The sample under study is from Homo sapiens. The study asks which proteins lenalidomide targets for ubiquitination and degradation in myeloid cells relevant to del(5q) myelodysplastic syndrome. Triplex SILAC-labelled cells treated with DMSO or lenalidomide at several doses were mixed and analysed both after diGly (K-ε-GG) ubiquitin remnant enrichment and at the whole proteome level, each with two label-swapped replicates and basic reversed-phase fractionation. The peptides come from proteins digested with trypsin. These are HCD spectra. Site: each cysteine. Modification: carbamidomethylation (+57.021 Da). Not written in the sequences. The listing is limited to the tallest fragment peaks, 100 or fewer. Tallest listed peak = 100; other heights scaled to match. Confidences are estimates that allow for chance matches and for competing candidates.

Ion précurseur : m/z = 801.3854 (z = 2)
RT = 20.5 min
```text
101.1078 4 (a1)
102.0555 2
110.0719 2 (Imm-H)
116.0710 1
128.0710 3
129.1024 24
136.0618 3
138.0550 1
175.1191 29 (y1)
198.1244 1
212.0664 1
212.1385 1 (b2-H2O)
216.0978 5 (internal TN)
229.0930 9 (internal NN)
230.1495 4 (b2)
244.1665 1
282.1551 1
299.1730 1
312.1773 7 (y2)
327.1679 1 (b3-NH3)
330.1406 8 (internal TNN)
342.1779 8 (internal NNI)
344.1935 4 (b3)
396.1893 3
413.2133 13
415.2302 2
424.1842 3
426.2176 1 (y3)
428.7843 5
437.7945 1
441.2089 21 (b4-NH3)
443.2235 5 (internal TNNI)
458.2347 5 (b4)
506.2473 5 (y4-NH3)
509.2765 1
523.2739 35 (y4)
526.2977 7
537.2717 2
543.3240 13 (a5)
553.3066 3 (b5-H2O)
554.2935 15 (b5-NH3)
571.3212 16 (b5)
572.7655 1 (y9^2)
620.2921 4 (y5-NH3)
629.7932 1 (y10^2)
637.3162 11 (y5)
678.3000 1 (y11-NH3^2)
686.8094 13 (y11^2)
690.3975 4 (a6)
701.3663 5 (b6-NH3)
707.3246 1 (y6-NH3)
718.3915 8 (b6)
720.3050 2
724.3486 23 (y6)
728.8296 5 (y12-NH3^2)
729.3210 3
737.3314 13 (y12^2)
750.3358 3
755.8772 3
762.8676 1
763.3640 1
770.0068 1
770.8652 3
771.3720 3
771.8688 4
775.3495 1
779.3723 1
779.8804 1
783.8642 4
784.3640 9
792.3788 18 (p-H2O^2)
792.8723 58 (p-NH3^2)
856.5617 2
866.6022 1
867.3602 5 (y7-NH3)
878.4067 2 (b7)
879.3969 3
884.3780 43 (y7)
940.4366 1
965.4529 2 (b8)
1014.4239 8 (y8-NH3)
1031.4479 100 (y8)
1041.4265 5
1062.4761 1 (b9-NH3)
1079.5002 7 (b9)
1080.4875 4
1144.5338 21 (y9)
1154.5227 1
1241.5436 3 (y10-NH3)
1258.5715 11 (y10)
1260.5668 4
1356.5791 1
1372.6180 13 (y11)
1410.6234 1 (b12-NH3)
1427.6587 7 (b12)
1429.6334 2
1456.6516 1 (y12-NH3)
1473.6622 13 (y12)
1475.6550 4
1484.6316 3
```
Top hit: KTNNIFCSNPNHR - 0.99
Mods: only the fixed ones; Bond coverage: 12 of 12; Precursor neutral mass: 1600.756 Da; Order taken from the database: none